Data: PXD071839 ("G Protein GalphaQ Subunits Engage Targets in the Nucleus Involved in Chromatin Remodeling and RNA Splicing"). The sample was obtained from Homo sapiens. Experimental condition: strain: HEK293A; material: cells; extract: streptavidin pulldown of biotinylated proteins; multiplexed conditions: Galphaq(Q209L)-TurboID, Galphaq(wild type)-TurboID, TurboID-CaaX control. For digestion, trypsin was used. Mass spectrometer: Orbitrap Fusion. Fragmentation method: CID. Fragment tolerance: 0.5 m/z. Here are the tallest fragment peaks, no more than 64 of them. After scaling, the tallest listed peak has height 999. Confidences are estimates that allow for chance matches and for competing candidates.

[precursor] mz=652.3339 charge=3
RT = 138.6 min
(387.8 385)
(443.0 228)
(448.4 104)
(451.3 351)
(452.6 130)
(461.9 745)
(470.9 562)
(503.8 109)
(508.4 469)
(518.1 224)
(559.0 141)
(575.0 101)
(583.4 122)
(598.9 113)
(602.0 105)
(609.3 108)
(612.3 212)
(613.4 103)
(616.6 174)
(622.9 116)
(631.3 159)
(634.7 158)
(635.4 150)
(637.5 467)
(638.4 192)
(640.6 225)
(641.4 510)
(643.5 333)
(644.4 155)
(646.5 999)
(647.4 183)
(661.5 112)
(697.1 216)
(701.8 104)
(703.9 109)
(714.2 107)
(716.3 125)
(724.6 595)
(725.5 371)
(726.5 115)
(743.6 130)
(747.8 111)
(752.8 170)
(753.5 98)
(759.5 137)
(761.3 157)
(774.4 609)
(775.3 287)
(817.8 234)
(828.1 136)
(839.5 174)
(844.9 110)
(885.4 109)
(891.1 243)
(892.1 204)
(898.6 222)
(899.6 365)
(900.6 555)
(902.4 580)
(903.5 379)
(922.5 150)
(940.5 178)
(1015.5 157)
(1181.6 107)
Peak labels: 637.5 y4 | 774.4 y5 +H | 387.8 y5²⁺ | 902.4 y6 +Q | 1015.5 y7 +L | 559.0 y8²⁺ +T | 752.8 y11²⁺ +C(cam)LN | 612.3 b2 +(tmtpro)-FC(cam) | 839.5 b4 +LN | 940.5 b5 +T | 1181.6 b7 +LQ | 724.6 b9²⁺ +HE | 817.8 b10²⁺ +W | 891.1 b11²⁺ +F | 922.5 b5-H2O | 508.4 y3 or y7²⁺ | 646.5 prec-H2O³⁺ | 613.4 b2 M+1 | 638.4 y4 M+1 | 775.3 y5 M+1 | 903.5 y6 M+1
Proposed peptides:
* (tmtpro)-FC(cam)LNTLQHEWFR (99%)
Elemental formula: C84[13C]7H132N22[15N]2O22S
Theoretical neutral mass: 1953.9844 Da
Error: -2.3 ppm
Intensity explained: 44%
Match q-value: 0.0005
Neutral mass: 1953.980 Da
Order not shown by the fragments: L3-N4